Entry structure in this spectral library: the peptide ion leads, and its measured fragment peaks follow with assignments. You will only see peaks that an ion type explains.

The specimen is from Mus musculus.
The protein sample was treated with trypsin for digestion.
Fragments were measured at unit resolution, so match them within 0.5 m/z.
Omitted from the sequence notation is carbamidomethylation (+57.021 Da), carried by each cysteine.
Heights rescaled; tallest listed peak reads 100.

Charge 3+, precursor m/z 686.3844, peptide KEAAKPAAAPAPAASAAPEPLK
301.2 (16) [a_3]
311.2 (32) [b_3-H2O]
357.3 (89) [y_3]
358.3 (24) [y_3 M+1]
383.3 (15) [b_4-NH3]
400.3 (20) [b_4]
419.9 (16) [b_9²⁺]
468.5 (30) [b_10²⁺]
526.3 (63) [y_11²⁺]
528.4 (25) [b_5]
583.4 (70) [y_5]
584.3 (21) [y_5 M+1]
625.4 (18) [b_6]
654.5 (37) [y_6]
725.5 (35) [y_7]
767.5 (23) [b_8]
812.5 (44) [y_8]
813.4 (24) [y_8 M+1]
838.6 (49) [b_9]
839.5 (22) [b_9 M+1]
883.5 (63) [y_9]
937.6 (15) [y_10-NH3]
954.6 (42) [y_10]
955.6 (26) [y_10 M+1]
1006.7 (61) [b_11]
1007.7 (35) [b_11 M+1]
1051.6 (100) [y_11]
1052.7 (39) [y_11 M+1]
1219.8 (22) [y_13]
Confidence: 0.99

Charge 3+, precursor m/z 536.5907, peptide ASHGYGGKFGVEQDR
136.1 (8) [immonium Y]
141.2 (7) [b_2-H2O]
175.1 (34) [y_1]
272.2 (7) [y_2-H2O]
296.2 (14) [b_3]
353.2 (13) [b_4]
418.2 (18) [y_3]
484.1 (47) [y_13³⁺]
547.3 (53) [y_4]
548.4 (11) [y_4 M+1]
573.3 (11) [b_6]
628.6 (12) [y_11²⁺]
646.4 (23) [y_5]
647.4 (13) [y_5 M+1]
657.0 (40) [y_12²⁺]
685.4 (13) [y_6-H2O]
703.4 (100) [y_6]
704.4 (29) [y_6 M+1]
758.4 (9) [b_8]
850.5 (53) [y_7]
851.5 (24) [y_7 M+1]
1092.6 (10) [y_10]
Confidence: 0.99